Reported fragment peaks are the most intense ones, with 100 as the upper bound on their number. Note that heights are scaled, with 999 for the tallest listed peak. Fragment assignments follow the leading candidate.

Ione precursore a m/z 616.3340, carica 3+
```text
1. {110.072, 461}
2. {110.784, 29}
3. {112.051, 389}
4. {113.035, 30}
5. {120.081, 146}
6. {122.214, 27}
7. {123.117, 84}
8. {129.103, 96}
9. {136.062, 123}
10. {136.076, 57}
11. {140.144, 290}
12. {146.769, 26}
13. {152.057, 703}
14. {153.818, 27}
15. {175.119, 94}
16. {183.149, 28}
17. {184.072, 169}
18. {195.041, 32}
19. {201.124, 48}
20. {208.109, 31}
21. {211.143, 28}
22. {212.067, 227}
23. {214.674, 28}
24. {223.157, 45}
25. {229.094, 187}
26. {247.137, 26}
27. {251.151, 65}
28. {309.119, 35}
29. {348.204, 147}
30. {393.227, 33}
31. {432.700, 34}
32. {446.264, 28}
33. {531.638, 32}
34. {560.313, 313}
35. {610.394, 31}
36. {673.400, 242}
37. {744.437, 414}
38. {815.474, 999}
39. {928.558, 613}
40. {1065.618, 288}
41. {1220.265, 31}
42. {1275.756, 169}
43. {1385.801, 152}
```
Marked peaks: 175.119: y1; 560.313: y5; 673.400: y6; 744.437: y7; 815.474: y8; 928.558: y9; 1065.618: y10; 1275.756: y12; 229.094: b2; 1385.801: y13-H2O; 212.067: b2-NH3; 183.149: int. PL-CO; 201.124: int. IS; 211.143: int. PL; 223.157: int. LH-CO; 251.151: int. LH; 348.204: int. PLH; 393.227: int. HLAA; 110.072: imm. H
Likeliest peptide: NNNTQPLHLAAISGQIR
ID confidence: 0.99
Formula: C78H131N27O25; Mass error: -0.4 ppm; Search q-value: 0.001; Protein match: Ion transport domain-containing protein (A0A913XFR6); Residues: 345-361; Protein's organism: Exaiptasia diaphana; Order not fixed by the main ion series: N3-Q5, P6-L7, S13-I16

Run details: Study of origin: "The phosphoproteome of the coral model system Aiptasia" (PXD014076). Sample from Exaiptasia diaphana. Sample details: material: whole anemones; extract: TiO2 phosphopeptide enrichment after high pH fractionation. Protein digestion was performed with trypsin. Fragment m/z values are singly charged equivalents where a charge could be assigned, and as recorded otherwise.